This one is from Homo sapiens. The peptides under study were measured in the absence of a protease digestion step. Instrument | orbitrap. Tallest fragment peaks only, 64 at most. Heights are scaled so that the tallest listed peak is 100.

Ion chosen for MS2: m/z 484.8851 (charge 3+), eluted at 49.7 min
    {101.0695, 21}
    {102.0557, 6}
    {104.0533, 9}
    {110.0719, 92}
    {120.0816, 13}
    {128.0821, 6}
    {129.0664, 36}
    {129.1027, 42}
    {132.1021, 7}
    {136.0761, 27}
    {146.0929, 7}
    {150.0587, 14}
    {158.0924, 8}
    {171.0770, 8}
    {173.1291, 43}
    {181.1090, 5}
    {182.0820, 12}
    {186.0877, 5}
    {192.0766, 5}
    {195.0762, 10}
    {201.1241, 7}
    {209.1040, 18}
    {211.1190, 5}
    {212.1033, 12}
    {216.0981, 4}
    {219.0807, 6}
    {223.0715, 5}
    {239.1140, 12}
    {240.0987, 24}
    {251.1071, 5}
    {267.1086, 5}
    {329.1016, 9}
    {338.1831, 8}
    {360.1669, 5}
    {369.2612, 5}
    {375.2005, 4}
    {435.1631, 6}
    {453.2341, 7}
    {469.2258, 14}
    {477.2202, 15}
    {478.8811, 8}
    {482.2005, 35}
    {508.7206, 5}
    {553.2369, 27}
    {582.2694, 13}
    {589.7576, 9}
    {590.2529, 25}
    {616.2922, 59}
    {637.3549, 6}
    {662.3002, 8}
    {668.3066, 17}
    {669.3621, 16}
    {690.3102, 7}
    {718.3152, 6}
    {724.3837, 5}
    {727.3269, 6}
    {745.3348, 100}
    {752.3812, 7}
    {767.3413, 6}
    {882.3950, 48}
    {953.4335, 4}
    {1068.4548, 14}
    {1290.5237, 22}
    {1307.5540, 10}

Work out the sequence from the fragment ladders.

The precursor at m/z 484.8851 with charge 3+ has a neutral mass of 1451.633 Da.

y-ion ladder, read starting at the C-terminus, from H2O plus a proton (19.018):
y1 182.0820: +163.0642 = Y
y2 338.1831: +156.1011 = R
y3 469.2258: +131.0427 = M
y4 616.2922: +147.0664 = F
y5 745.3348: +129.0426 = E
y6 882.3950: +137.0602 = H
y7 953.4335: +71.0385 = A
y8 1068.4548: +115.0213 = D
MH+ - last y ion: 384.19 = an unread stretch

So far the sequence reads [384.19]DAHEFMRY, with masses in place of the unread parts.

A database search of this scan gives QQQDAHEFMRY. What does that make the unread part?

- QQQ: calculated 384.176, observed 384.19
Whole peptide: calculated 1451.625 Da, measured 1451.633.

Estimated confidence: confident, 99%
Matched peaks:
- y(5), 745.33
- imm H, 110.07
- y(4), 616.29
- y(6), 882.40
- b(4)-18, 482.20
- b(5)-18, 553.24
- imm Y, 136.08
- y(9)-17^2+, 590.25
- b(2)-17, 240.10
- a(1), 101.07
- internal AH, 209.10
- y(7)^2+, 477.22
- y(3), 469.23
- y(8), 1068.45
- imm F, 120.08
- b(2)-18, 239.11
- y(1), 182.08
- y(10)-17, 1307.55
- imm M, 104.05
- y(9)-18^2+, 589.76
- precursor-18^3+, 478.88
- y(2), 338.18
- imm E, 102.06
- y(5)-18, 727.33
- internal AH-28, 181.11
- internal HE, 267.11
- y(7), 953.43